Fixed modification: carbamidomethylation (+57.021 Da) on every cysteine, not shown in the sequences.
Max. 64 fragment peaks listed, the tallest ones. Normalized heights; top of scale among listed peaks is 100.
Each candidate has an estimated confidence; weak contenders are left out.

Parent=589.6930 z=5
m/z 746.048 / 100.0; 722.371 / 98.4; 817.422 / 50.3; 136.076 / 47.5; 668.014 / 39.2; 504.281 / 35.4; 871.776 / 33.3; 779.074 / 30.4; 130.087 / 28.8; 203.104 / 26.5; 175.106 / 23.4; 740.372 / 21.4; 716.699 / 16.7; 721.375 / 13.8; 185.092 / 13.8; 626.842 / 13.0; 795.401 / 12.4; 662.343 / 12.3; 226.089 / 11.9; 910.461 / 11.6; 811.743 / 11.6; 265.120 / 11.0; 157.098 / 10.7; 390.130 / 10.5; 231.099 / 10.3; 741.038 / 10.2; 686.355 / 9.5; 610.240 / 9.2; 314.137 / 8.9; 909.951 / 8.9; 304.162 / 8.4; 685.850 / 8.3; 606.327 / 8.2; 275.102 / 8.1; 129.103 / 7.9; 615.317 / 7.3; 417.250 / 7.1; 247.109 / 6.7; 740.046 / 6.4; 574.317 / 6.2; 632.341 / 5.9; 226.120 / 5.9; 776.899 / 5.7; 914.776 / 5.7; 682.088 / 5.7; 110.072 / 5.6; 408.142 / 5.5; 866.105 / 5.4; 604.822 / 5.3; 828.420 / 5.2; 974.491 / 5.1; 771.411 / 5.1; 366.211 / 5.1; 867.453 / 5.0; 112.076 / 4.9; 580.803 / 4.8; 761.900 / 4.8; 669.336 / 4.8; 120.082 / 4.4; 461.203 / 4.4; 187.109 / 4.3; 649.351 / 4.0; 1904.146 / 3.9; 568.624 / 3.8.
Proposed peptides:
  TTEYDVAYGERHLFRVPDYQSLER (prob. 99%)
Molecular formula: C131H194N36O42 | Monoisotopic mass: 2943.4151 Da | Precursor error: +4.6 ppm | Share of listed intensity explained: 65% | Cleavages seen: 13 of 23 | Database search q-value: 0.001 | Source protein: Collagen alpha-1(VI) chain (LOC110091157, A0A6J0VGY4) | Species: Pogona vitticeps | Neutral mass: 2943.429 Da | Order not fixed by the main ion series: G9-H12, L13-D18, E23-R24
Assignments:
  746.05 y18+++
  722.37 y17+++
  817.42 y20+++
  136.08 imm(Y)
  668.01 y16+++
  504.28 y4+
  871.78 y21+++
  779.07 y19+++
  203.10 b2+
  175.11 a2+
  185.09 b2-H2O+
  795.40 y6+
  390.13 internal EYD-H2O
  231.10 internal TE
  610.24 b5+
  314.14 b3-H2O+
  304.16 y2+
  615.32 y5-NH3+
  417.25 y3+
  632.34 y5+
  914.78 y22+++
  110.07 imm(H)
  408.14 internal EYD
  761.90 y12++
  120.08 imm(F)

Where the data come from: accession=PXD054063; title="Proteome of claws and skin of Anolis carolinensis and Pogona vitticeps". The study's record names Anolis carolinensis and Pogona vitticeps. Sample details: material: back skin. The proteins underwent trypsin digestion. Measured on Orbitrap Exploris 480 (HCD).